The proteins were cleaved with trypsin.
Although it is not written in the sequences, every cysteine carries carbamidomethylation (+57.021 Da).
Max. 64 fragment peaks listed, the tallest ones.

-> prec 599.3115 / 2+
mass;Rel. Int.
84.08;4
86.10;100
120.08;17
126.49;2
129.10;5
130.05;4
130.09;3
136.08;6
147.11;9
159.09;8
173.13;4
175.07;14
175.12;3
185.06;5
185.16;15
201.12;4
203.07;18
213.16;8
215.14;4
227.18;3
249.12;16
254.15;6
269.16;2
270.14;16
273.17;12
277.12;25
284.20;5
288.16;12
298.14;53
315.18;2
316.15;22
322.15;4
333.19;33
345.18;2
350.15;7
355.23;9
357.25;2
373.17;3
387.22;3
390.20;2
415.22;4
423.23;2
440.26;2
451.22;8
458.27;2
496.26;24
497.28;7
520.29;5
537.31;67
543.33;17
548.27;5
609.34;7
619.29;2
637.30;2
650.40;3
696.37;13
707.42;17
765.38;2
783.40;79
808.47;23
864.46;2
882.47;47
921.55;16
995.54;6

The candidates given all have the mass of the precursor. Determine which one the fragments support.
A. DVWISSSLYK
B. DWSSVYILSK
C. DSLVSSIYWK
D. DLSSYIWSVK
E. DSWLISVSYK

Result: C, DSLVSSIYWK. For the b and y ions, the match counts are 1 for A, 1 for B, 11 for C, 3 for D and 3 for E.

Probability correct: 99%
Fragment matches: 147.11 y1 | 333.19 y2 | 496.26 y3 | 609.34 y4 | 696.37 y5 | 783.40 y6 | 882.47 y7 | 995.54 y8 | 203.07 b2 | 316.15 b3 | 415.22 b4 | 129.10 y1-18 | 130.09 y1-17 | 315.18 y2-18 | 765.38 y6-18 | 864.46 y7-18 | 185.06 b2-18 | 298.14 b3-18 | 175.07 a2 | 288.16 a3 | 387.22 a4 | 173.13 int SL-28 | 185.16 int LV-28 | 201.12 int SL | 213.16 int LV | 322.15 int YW-28 | 350.15 int YW | 451.22 int SSIY | 84.08 imm K-17 | 86.10 imm L/I | 136.08 imm Y | 159.09 imm W